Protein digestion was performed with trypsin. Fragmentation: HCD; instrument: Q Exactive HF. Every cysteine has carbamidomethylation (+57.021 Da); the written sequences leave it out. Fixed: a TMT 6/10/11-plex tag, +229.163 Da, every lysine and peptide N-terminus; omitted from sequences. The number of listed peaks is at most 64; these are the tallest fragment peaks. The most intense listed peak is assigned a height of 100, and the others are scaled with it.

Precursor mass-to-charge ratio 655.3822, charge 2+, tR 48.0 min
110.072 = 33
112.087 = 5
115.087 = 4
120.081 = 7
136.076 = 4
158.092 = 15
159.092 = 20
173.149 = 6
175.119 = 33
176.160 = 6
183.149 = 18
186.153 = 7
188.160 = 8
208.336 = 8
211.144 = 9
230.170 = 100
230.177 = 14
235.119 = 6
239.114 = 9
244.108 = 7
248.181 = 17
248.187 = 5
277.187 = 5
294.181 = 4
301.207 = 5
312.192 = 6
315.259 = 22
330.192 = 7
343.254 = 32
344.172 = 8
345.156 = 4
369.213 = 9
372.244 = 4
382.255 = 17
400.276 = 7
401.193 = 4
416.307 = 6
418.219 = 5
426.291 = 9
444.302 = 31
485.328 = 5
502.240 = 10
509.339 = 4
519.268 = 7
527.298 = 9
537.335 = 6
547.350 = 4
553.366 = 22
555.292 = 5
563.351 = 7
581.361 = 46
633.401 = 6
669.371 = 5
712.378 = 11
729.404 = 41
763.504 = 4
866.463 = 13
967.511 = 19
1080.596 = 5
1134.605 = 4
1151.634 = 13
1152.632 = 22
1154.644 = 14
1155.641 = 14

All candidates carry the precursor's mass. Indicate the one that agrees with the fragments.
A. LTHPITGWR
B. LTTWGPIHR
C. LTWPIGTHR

Answer A: LTHPITGWR. Ion matches (b and y): 9 for A, 5 for B and 5 for C.

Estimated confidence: almost certain
Identified fragments: immonium H (110.072), immonium R-NH3 (112.087), y1-NH3 (158.092), immonium W (159.092), y1 (175.119), PI-CO internal (183.149), PI internal (211.144), intact tag (230.170), HP internal (235.119), TH internal (239.114), GW internal (244.108), PIT-H2O internal (294.181), PIT internal (312.192), a1 (315.259), b1 (343.254), y2-NH3 (344.172), TGW internal (345.156), PITG internal (369.213), y3-NH3 (401.193), a2 (416.307), y3 (418.219), b2-H2O (426.291), b2 (444.302), y4-NH3 (502.240), y4 (519.268), a3 (553.366), PITGW internal (555.292), b3-H2O (563.351), b3 (581.361), y6-NH3 (712.378), y6 (729.404), y7 (866.463), y8 (967.511)